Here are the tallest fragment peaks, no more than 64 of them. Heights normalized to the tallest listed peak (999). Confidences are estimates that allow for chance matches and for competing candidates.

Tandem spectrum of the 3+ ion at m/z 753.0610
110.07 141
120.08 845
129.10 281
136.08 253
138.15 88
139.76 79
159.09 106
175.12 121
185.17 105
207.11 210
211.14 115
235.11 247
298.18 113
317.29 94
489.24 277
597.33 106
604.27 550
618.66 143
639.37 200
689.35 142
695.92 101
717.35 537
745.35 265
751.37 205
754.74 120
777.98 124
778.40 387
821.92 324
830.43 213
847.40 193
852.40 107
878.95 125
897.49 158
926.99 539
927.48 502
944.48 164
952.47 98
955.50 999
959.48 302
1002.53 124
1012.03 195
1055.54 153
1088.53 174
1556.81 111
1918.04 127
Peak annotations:
  175.12 y1
  489.24 y4
  604.27 y5
  717.35 y6
  830.43 y7
  959.48 y8
  1088.53 y9
  778.40 y13²⁺
  821.92 y14²⁺
  926.99 y16²⁺
  955.50 y17²⁺
  1012.03 y18²⁺
  1055.54 y19²⁺
  235.11 b2
  207.11 a2
  211.14 internal PL
  298.18 internal PLS
  597.33 internal PEKLE
  120.08 Imm-F
Potential peptides:
  FSLGPLSPEKLEEILDEANR 0.99
Modified residues: none | Molecular formula: C100H161N25O34 | Calculated mass: 2256.1638 Da | Mass error: -1.2 ppm | Share of listed intensity explained: 61% | Protein: Proline/serine-rich coiled-coil protein 1 (Psrc1, Q9D0P7) | Residues: 64-83 | Protein's organism: Mus musculus | Measured neutral mass: 2256.161 Da | Residues the ladder does not order: P5-L6, P8-L11, E17-N19

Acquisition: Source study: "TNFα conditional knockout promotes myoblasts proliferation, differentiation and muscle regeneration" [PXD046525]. The origin of the sample is Mus musculus. Sample conditions: material: primary myoblasts; genotype: floxed control (Tnf flox); time: 2 days differentiation; extract: nuclear protein fraction. Peptides were produced with trypsin as the protease. Spectra were acquired by HCD fragmentation; the instrument was Orbitrap Exploris 480.